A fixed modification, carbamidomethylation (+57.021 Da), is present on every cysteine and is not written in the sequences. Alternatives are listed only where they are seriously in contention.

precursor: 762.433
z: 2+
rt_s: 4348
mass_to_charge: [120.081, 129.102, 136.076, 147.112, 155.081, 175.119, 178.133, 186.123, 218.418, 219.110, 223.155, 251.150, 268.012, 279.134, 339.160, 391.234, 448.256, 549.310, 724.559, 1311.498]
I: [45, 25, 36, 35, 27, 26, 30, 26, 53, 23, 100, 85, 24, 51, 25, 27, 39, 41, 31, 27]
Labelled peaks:
147.11 y1
391.23 y3
448.26 y4
251.15 b2
129.10 y1-H2O
223.16 a2
155.08 int. GP
120.08 Imm-F
Best match: HLDQGVLLVTGPFK (0.90)
Modified residues: none | Chemical formula: C71H114N18O19 | Matched intensity: 49% | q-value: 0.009 | Protein: 60S ribosomal protein L6 (KXV57_005054, A0A229Y2F3) | Location: 75-88

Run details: The sample material stems from Aspergillus fumigatus CEA10. The sample: strain: CEA10; extract: SDS buffer extract. The proteins were cleaved with trypsin. Mass spectrometer used: Q Exactive HF.